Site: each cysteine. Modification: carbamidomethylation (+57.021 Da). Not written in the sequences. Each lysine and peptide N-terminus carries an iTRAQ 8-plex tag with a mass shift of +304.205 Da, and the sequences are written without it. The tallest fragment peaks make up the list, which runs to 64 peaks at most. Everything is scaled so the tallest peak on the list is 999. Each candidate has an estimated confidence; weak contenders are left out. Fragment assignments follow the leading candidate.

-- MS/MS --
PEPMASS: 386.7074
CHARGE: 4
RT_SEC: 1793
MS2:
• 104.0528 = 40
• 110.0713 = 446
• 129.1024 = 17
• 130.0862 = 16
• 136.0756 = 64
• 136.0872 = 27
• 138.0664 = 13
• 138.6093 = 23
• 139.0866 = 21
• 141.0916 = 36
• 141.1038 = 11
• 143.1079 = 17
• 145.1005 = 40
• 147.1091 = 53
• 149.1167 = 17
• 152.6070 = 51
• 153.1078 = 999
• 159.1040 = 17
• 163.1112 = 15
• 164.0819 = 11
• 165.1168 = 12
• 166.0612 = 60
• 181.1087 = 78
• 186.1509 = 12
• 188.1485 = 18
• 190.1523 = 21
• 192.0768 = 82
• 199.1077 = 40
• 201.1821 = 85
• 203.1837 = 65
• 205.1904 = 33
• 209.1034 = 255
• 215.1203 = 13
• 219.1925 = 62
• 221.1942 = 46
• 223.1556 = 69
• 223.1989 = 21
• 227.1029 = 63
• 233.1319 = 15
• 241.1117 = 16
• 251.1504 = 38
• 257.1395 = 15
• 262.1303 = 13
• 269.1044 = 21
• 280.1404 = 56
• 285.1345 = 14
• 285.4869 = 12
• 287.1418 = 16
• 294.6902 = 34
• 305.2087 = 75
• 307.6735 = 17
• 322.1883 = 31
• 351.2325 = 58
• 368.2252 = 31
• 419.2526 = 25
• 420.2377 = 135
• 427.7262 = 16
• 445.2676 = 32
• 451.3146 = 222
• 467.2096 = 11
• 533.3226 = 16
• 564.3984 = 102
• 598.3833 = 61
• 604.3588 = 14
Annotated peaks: 451.3146 y1+ +K, 598.3833 y2+ +F, 368.2252 y3++ +H, 104.0528 immonium M, 110.0713 immonium H
Candidate peptides:
1) MPEM(ox)HFK - 45%
2) M(ox)PEMHFK - 40%
Observed mass: 1542.800 Da

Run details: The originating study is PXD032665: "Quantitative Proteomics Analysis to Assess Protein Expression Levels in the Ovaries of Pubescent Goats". The sample was obtained from Capra hircus. Protease for the digest: trypsin. Source instrument: Q Exactive HF.